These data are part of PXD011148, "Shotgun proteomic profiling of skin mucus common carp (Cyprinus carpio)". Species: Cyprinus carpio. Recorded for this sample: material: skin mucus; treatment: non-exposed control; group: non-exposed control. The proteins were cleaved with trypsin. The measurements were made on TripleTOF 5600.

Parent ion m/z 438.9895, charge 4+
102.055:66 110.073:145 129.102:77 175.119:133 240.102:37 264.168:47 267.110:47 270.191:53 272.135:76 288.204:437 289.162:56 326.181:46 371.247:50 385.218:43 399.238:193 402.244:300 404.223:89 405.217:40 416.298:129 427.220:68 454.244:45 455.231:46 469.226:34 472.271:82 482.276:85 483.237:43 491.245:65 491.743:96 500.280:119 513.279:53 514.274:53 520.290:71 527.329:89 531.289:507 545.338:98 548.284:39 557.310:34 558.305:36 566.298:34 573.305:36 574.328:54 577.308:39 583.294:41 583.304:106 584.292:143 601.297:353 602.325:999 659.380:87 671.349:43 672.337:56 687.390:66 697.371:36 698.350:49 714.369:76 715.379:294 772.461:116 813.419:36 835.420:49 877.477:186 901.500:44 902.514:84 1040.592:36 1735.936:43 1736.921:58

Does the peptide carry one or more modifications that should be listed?
The answer is no.

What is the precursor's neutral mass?
Neutral mass: 1751.929 Da; formula: (m/z − 1.00728) × 4.

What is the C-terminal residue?
Arginine, symbol R.

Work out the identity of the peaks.
y_1 +R (175.119), y_2 +L (288.204), y_3 +K (416.298), y_4 +E (545.338), y_5 +N (659.380), y_6 +L (772.461), y_7 +E (901.500), b_2 +RL (270.191), b_3 +E (399.238), b_4 +T (500.280), b_6 +TN (715.379), b_8^2 +HE (491.245), y_4-H2O (527.329), y_4-H2O^2 (264.168), b_4-H2O (482.276), b_5-NH3 (584.292), b_6-H2O (697.371), b_6-NH3 (698.350), b_7-NH3 (835.420), a_3 (371.247), imm. E (102.055), imm. H (110.073)

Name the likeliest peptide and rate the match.
RLETTNHELNEKLR (confidence 99%)

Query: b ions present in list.
b2, b3, b4, b6 and b8.

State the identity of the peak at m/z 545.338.
m/z 545.338 is y_4: the last 4 residues (EKLR), charge 1+.

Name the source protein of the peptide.
Keratin, type I cytoskeletal 47 kDa-like (LOC109084359, A0A9Q9ZTI9), residues 155 to 168 (shared; other genes: 3).